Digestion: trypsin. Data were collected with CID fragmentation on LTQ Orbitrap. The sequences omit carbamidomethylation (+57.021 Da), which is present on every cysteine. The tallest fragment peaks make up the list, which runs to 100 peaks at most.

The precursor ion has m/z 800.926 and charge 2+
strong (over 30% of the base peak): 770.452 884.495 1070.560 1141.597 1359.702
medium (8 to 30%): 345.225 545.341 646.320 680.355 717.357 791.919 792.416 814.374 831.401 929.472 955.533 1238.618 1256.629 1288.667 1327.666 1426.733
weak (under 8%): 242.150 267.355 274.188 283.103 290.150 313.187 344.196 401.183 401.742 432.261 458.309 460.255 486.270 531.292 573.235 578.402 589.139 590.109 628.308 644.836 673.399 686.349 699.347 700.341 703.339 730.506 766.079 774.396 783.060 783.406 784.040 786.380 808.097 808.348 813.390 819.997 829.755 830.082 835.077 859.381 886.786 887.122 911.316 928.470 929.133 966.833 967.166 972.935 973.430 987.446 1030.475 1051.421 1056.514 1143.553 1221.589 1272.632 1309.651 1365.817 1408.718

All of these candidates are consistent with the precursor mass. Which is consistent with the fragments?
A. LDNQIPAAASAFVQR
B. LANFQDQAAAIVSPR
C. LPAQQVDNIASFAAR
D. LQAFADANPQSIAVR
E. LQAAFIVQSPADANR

D

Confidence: 0.99
Assigned peaks:
* 242.15 = b2
* 274.19 = y2
* 290.15 = internal-AFA
* 313.19 = b3
* 345.23 = y3
* 432.26 = a4
* 458.31 = y4
* 460.26 = b4
* 531.29 = b5
* 545.34 = y5
* 628.31 = b6-H2O
* 644.84 = y12^2
* 646.32 = b6
* 673.40 = y6
* 680.36 = y13^2
* 699.35 = b7-H2O
* 717.36 = b7
* 770.45 = y7
* 791.92 = precursor-H2O^2
* 792.42 = precursor-NH3^2
* 813.39 = b8-H2O
* 814.37 = b8-NH3
* 831.40 = b8
* 884.50 = y8
* 955.53 = y9
* 1056.51 = b10
* 1070.56 = y10
* 1141.60 = y11
* 1143.55 = b11
* 1238.62 = b12-H2O
* 1256.63 = b12
* 1288.67 = y12
* 1309.65 = b13-H2O
* 1327.67 = b13
* 1359.70 = y13
* 1408.72 = b14-H2O
* 1426.73 = b14